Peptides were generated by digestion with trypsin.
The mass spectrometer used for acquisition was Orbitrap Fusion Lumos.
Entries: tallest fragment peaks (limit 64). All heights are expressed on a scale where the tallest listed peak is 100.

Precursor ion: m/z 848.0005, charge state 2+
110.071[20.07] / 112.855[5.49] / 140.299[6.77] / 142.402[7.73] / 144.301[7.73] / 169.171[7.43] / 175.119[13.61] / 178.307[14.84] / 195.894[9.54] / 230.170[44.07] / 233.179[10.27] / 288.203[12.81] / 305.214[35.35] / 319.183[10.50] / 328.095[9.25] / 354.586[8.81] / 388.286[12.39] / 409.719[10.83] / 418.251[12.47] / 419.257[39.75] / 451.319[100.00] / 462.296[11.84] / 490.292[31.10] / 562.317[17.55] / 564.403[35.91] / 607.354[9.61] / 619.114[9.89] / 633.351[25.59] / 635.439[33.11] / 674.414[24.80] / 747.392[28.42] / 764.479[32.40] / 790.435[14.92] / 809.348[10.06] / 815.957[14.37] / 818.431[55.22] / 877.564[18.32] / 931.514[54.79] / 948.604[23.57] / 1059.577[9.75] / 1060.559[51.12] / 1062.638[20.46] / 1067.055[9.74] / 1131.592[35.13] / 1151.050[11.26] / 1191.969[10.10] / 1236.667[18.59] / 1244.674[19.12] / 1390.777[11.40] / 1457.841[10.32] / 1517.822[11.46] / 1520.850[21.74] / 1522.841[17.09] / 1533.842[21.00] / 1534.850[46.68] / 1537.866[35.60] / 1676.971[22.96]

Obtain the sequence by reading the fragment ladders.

Precursor (2+) at m/z 848.0005: neutral mass 1693.986 Da.

The y ions, taken from the C-terminus, build up from water plus a proton (19.018):
y1 451.319: +432.301 = K(+304.21)
y2 564.403: +113.084 = L/I
y3 635.439: +71.036 = A
y4 764.479: +129.040 = E
y5 877.564: +113.085 = L/I
y6 948.604: +71.040 = A
y7 1062.638: +114.034 = N
The gap from the last y ion to the whole peptide (MH+) is 632.36, which corresponds to an unread stretch

We read the b series from the N-terminus, starting from a proton (1.007):
b1 419.257: +418.250 = N with the terminal +304.21
b2 490.292: +71.035 = A
b3 633.351: +143.059 = E(+14.02)
b4 747.392: +114.041 = N
b5 818.431: +71.039 = A
b6 931.514: +113.083 = L/I
b7 1060.559: +129.045 = E
b8 1131.592: +71.033 = A
b9 1244.674: +113.082 = L/I
Delta (MH+ - H2O - last b): 432.31 = K(+304.21)

Match: [TMTpro]-NAE[Methyl]NAIEALK[TMTpro], calculated mass 1693.986 Da. The mass differences alone cannot distinguish L from I.

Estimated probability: 90%
Matched peaks:
whole tag 305.21
b1 419.26
y1 451.32
a2 462.30
b2 490.29
y2 564.40
b3 633.35
y3 635.44
b4 747.39
y4 764.48
a5 790.44
b5 818.43
y5 877.56
b6 931.51
y6 948.60
b7 1060.56
y7 1062.64
b8 1131.59
b9 1244.67